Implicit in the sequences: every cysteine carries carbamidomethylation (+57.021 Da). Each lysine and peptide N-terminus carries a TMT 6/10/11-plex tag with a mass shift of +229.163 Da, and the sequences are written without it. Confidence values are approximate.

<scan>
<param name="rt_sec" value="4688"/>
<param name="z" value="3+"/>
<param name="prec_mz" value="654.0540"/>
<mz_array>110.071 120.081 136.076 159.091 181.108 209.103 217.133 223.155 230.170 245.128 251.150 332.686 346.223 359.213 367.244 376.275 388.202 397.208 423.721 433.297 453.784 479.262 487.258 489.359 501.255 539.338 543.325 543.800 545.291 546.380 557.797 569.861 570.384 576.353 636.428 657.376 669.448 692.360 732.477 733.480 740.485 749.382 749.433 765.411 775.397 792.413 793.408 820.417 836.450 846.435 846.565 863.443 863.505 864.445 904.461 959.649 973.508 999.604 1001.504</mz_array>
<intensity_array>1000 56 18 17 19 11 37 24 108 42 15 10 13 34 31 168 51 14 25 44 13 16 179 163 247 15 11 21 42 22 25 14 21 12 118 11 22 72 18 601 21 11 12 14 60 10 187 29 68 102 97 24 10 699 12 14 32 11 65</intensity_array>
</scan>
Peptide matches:
- EWFTAHIIPFLK (0.99)
Calculated monoisotopic mass: 1959.1388 Da
Error: +0.7 ppm
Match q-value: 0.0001
From protein: Palmitoyl-protein thioesterase 1 (Ppt1, O88531)
Measured neutral mass: 1959.140 Da
Residues the ladder does not order: none
Identified fragments: {"H immonium": 110.071, "b5": 864.445, "y4": 733.480, "b6²⁺": 501.255, "b4": 793.408, "y1": 376.275, "y2": 489.359, "y3": 636.428, "tag ion": 230.170, "b5-H2O": 846.435, "y5": 846.565, "b3": 692.360, "a5": 836.450, "b6": 1001.504, "b4-H2O": 775.397, "F immonium": 120.081, "b2": 545.291, "int PF": 245.128, "int PF-CO": 217.133, "b1": 359.213, "a6": 973.508, "y4²⁺": 367.244, "b7²⁺": 557.797, "int HI-CO": 223.155, "int AH-CO": 181.108, "W immonium": 159.091, "int HI": 251.150, "a4": 765.411, "y6": 959.649, "int AH": 209.103}

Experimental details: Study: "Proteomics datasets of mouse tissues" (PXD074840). The sample under study is from Mus musculus. Sample details: strain: C57BL/6N; sex: male and female mixed in TMT set. Proteins were subjected to digestion with trypsin. Peptides were fragmented with HCD and the spectra were recorded on Orbitrap Exploris 240.